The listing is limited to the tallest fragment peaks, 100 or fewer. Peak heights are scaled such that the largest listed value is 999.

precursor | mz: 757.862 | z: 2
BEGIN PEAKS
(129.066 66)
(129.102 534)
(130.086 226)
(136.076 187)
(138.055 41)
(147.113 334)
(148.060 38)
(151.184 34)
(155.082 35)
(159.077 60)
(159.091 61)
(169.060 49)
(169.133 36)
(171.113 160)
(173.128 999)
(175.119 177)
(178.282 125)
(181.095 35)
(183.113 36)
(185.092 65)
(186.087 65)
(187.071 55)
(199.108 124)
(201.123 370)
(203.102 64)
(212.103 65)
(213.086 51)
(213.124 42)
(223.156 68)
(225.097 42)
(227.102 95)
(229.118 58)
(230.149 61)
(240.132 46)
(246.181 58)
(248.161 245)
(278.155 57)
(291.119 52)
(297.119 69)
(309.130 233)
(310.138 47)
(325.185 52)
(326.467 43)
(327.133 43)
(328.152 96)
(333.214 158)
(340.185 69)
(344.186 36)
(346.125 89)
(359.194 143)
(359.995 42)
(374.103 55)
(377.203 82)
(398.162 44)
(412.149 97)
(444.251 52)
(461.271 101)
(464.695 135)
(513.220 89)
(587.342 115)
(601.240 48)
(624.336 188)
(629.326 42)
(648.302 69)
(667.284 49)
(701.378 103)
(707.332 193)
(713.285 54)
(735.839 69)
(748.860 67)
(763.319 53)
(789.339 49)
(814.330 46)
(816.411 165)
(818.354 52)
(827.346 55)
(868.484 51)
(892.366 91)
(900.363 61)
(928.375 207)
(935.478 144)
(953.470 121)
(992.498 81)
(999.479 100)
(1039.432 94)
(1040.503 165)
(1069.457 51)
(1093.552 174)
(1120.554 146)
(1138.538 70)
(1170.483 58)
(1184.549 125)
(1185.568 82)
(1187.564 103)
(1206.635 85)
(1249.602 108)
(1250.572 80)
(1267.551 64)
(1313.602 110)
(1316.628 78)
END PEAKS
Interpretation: TPEFSHDNPLETK [99%]
Modifications: none | Elemental formula: C66H99N17O24 | Matched intensity: 37% | Backbone bonds with an ion: 12 of 12 | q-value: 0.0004 | Precursor neutral mass: 1513.709 Da
Ion assignments:
mz,ion
129.102,y1-H2O
130.086,y1-NH3
147.113,y1
171.113,a2
181.095,b2-H2O
199.108,b2
230.149,y2-H2O
248.161,y2
310.138,b3-H2O
325.185,NPL internal
328.152,b3
340.185,PLE internal
359.194,y3-H2O
377.203,y3
464.695,b8++
513.220,b9++
587.342,y5
701.378,y6
707.332,y12++
713.285,PEFSHD internal
748.860,p-H2O++
814.330,b7
816.411,y7
928.375,b8
953.470,y8
1040.503,y9
1187.564,y10
1267.551,b11
1316.628,y11

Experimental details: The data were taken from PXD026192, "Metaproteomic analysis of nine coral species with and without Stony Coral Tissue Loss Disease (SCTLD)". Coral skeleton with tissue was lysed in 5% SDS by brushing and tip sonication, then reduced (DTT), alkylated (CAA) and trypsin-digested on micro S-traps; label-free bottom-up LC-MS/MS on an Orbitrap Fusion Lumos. Protease used: trypsin. The instrument in this experiment was Orbitrap Fusion Lumos.